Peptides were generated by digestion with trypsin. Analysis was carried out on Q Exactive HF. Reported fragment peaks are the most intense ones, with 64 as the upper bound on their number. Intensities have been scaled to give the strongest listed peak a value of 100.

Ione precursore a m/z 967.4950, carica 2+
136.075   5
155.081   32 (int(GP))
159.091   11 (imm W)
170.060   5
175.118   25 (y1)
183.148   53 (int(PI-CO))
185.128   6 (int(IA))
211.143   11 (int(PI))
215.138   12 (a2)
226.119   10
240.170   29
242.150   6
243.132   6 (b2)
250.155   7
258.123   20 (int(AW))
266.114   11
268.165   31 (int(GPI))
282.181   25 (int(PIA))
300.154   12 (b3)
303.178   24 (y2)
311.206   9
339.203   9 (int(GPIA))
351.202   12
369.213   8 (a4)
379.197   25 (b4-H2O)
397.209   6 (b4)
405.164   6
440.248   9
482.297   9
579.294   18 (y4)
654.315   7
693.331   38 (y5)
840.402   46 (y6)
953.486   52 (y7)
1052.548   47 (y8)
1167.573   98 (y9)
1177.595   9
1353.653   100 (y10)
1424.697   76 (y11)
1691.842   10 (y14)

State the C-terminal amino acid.
Arginine, i.e. R.

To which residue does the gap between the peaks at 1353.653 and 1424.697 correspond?
Gap of 71.044 observed, consistent with residue mass 71.037 for alanine (A).

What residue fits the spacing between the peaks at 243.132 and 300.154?
They sit 57.022 apart, and that matches glycine (G) (residue mass 57.021).

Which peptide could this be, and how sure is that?
LEGPIAWDVLFNFEQR - secure, 99%

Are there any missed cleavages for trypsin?
None present.

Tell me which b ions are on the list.
b2, b3 and b4.

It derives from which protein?
Phospholipase D (LOC100794849, I1KH24), residues 411 to 426; the same sequence is also encoded elsewhere (other genes: 3).

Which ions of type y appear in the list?
y1, y2, y4, y5, y6, y7, y8, y9, y10, y11 and y14.